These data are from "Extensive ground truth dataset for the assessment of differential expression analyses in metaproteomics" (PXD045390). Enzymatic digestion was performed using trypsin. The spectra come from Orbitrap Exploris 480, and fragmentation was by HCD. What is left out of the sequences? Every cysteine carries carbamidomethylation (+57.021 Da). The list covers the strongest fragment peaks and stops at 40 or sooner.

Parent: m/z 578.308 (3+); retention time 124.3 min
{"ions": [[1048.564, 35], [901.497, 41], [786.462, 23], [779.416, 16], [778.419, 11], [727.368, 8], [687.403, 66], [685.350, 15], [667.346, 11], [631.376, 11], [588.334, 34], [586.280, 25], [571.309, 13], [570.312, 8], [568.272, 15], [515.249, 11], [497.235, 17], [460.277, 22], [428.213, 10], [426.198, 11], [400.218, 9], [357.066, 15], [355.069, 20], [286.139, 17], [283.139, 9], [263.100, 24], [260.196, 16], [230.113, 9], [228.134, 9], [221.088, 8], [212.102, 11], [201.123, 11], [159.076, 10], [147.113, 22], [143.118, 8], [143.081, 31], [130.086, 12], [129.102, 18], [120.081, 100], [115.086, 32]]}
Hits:
* AASAVDAVFDVVQAELK - 99%
Theoretical neutral mass: 1731.9043 Da
Neutral mass: 1731.902 Da
Peptide ends: one end was not made by the enzyme
Residues whose order the peaks leave open: A4-V5, D10-V11, A14-E15
Fragment annotation: 115.086 a2, 120.081 F immonium, 129.102 y1-H2O, 130.086 y1-NH3, 143.081 b2, 147.113 y1, 159.076 AS internal, 212.102 b3-H2O, 228.134 VQ internal, 230.113 b3, 260.196 y2, 263.100 FD internal, 283.139 b4-H2O, 286.139 AVD internal, 400.218 b5, 428.213 VQAE internal, 460.277 y4, 497.235 b6-H2O, 515.249 b6, 568.272 b7-H2O, 571.309 y5-NH3, 586.280 b7, 588.334 y5, 667.346 y12(2+), 685.350 b8, 687.403 y6, 901.497 y8, 1048.564 y9